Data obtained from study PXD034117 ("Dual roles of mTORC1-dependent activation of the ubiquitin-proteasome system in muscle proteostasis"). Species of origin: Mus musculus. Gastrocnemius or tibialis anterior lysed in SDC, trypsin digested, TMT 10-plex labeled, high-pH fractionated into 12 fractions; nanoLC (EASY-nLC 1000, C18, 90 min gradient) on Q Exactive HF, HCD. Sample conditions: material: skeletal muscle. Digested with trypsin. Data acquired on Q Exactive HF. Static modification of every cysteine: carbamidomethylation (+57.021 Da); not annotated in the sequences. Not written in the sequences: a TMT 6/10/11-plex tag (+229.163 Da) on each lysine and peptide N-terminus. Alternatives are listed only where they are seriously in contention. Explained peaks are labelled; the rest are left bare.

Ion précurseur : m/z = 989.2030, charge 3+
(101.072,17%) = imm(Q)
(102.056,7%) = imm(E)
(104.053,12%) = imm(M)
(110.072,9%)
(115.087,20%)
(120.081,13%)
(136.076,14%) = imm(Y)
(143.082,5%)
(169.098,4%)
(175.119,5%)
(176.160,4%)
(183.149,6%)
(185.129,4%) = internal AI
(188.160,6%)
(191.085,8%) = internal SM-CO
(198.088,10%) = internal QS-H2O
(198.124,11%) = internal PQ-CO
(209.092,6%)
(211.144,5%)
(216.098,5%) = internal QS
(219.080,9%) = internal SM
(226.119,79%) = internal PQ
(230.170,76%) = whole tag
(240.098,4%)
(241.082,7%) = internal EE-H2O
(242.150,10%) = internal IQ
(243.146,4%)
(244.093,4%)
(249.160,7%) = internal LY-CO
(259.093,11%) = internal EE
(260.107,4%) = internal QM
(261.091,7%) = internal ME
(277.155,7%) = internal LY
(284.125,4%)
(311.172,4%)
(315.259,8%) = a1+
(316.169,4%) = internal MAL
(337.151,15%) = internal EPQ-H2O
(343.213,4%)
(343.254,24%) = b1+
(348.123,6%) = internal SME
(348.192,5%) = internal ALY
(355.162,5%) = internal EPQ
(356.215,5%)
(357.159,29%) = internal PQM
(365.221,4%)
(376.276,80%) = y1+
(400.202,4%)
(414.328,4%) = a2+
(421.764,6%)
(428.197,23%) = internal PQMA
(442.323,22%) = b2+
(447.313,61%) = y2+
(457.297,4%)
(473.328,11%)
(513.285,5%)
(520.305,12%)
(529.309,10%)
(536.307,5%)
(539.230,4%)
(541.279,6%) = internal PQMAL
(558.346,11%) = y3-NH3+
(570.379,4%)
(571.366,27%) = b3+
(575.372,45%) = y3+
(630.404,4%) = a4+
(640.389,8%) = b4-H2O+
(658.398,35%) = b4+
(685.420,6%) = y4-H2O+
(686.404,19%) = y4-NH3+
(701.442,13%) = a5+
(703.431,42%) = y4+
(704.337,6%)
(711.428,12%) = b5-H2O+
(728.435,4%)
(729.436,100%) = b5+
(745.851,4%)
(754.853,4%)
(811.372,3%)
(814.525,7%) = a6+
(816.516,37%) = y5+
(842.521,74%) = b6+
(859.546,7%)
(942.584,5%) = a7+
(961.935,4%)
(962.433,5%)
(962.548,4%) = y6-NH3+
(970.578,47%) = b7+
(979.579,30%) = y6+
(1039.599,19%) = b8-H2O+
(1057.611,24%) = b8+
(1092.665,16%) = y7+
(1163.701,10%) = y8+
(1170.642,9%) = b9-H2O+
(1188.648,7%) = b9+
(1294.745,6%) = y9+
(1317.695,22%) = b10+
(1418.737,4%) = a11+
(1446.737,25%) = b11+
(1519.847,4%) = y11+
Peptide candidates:
1. LVESAIQSMEEPQMALYLQQAK - 0.99
Bond coverage: 20 of 21
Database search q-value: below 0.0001
From protein: Tripartite motif-containing protein 54 (Trim54, Q9ERP3)
Position in protein: 263-284